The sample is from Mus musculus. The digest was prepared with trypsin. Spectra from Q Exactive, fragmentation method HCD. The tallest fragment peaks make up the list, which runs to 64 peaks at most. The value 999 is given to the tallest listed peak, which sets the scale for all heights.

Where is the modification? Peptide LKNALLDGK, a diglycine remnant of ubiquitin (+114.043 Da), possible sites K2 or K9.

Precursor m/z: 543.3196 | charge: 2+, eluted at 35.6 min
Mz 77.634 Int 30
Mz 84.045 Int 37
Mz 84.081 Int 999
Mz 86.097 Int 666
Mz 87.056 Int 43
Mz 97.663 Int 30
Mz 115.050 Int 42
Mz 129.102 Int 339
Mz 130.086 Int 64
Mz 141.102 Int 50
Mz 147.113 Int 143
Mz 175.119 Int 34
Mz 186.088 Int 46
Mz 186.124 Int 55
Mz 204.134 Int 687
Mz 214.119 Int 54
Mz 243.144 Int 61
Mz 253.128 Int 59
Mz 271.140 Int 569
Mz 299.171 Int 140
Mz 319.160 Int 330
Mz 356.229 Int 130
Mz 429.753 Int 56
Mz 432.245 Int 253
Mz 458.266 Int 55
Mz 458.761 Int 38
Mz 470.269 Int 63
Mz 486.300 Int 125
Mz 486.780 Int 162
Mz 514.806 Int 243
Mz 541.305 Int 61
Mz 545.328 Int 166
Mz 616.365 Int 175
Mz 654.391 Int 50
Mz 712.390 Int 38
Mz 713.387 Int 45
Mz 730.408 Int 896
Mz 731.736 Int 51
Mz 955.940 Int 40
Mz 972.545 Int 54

Site assignment: K2 (LK[GG]NALLDGK). It is K2, and not K9, that fits y2 at 204.134, y3 at 319.160 and y4 at 432.245.

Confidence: 0.99
Identified fragments: {"Imm-K-NH3": 84.081, "Imm-L/I": 86.097, "Imm-N": 87.056, "y1-H2O": 129.102, "y1-NH3": 130.086, "y1": 147.113, "internal-NA": 186.088, "y2-H2O": 186.124, "y2": 204.134, "internal-NAL": 299.171, "y3": 319.160, "b2": 356.229, "y4": 432.245, "b3": 470.269, "y8²⁺": 486.780, "b4": 541.305, "y5": 545.328, "y6": 616.365, "b5": 654.391, "y7-H2O": 712.390, "y7-NH3": 713.387, "y7": 730.408, "y8": 972.545}